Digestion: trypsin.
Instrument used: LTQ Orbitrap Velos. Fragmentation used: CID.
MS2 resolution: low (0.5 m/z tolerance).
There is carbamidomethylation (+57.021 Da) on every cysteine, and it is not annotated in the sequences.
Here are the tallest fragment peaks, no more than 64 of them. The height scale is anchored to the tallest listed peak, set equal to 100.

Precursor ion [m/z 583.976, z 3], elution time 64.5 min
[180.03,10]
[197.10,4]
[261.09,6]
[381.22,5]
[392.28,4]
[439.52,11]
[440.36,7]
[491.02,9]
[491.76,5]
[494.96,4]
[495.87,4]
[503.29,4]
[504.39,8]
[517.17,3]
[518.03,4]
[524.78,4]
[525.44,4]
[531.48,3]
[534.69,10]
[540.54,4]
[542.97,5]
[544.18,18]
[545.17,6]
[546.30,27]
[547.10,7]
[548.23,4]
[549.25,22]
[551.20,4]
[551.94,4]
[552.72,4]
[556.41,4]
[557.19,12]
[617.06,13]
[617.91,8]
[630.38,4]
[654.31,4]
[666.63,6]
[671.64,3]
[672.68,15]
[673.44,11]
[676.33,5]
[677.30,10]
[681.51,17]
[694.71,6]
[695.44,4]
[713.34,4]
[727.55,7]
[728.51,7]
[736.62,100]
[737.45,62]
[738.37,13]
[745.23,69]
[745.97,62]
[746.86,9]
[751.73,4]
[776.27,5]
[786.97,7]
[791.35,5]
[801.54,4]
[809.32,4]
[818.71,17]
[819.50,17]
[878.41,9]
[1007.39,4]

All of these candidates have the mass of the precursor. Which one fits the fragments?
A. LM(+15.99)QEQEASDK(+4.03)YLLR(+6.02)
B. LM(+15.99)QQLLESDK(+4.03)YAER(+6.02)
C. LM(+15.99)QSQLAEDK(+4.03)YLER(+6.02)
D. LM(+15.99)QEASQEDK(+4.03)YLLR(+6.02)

Result: B, LM(+15.99)QQLLESDK(+4.03)YAER(+6.02). b and y ions that find a matching peak: 9 for A, 15 for B, 5 for C and 9 for D.

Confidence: firm, 99%
Fragment matches:
b2 261.09
y3 381.22
y7 2+ 439.52
y8 2+ 504.39
b4 517.17
y4 544.18
y4 isotope 545.17
y13 3+ 546.30
b5 630.38
y11 2+ 681.51
y12-H2O 2+ 736.62
y12 2+ 745.23
y6 791.35
y13 2+ 818.71
y7 878.41
y8 1007.39